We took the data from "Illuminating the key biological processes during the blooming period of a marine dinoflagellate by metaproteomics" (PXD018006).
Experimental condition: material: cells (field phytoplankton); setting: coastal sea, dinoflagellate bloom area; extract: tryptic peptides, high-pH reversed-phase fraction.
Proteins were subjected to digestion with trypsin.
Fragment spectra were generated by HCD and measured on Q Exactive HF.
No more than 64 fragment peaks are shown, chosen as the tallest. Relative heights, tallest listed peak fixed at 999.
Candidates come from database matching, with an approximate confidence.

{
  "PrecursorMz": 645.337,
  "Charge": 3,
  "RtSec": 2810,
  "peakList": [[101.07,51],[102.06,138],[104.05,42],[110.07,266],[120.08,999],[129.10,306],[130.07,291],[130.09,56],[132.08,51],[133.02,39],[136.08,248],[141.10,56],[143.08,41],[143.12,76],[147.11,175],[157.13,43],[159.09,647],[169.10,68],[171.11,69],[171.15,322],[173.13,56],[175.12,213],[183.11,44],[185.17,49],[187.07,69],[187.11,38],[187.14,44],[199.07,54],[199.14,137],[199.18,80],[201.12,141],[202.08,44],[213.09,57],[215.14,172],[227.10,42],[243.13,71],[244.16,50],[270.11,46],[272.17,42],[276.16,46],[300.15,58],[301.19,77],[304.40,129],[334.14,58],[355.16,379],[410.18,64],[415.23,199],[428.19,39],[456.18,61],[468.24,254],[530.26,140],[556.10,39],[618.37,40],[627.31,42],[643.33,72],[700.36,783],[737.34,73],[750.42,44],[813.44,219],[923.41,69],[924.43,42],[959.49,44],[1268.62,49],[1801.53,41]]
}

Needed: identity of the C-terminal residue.
Lysine (K)

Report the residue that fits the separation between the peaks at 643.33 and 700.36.
Gap 57.03: glycine (G), residue mass 57.02.

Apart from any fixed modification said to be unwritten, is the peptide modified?
Negative.

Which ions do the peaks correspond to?
147.11: y1 | 244.16: y2 | 301.19: y3 | 415.23: y4 | 530.26: y5 | 643.33: y6 | 700.36: y7 | 813.44: y8 | 1268.62: y12 | 199.14: b2 | 129.10: y1-H2O | 130.09: y1-NH3 | 171.15: a2 | 270.11: int PDG | 300.15: int DAI | 355.16: int PADA | 456.18: int PDGW | 468.24: int PADAI | 159.09: imm W

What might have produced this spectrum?
VVPADAIPDGWLGLDNGPK [almost certain]

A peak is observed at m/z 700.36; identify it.
m/z 700.36 is assigned as y7, that is, the last 7 residues (GLDNGPK), charge 1+.

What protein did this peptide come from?
Phosphoglycerate kinase (PCOR1329_LOCUS10514, A0ABN9QEV2, Prorocentrum cordatum), residues 1405 to 1423; the same sequence is also encoded elsewhere (other genes: 5).